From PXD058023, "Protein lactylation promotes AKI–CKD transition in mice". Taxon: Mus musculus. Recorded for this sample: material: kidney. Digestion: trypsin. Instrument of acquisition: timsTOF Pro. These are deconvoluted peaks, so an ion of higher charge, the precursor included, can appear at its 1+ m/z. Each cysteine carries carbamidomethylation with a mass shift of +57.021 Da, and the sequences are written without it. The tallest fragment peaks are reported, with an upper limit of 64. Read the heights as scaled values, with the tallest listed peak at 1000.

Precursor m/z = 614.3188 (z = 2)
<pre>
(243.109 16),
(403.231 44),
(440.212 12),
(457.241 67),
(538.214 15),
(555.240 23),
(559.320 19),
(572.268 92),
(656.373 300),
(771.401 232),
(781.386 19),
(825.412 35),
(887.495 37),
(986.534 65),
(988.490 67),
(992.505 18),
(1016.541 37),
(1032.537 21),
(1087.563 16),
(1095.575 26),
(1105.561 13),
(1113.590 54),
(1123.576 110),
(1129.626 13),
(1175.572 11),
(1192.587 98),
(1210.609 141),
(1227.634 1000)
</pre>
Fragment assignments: y3 +LDR (403.231), y5 +GV (559.320), y6 +P (656.373), y7 +D (771.401), y9 +QK(hib) (1113.590), b2 +NQ (243.109), b3 +K(hib) (457.241), b4 +D (572.268), b7 +PGV (825.412), y9-H2O (1095.575), b3-NH3 (440.212), b4-NH3 (555.240), precursor (1227.634)
Candidate: NQK(hib)DPGVLDR, probability 0.90
Molecular formula: C51H86N16O19; Share of listed intensity explained: 74%; Cleavages seen: 6 of 9; Taxon: Mus musculus; Stretches of unproven order: G6-V7, L8-R10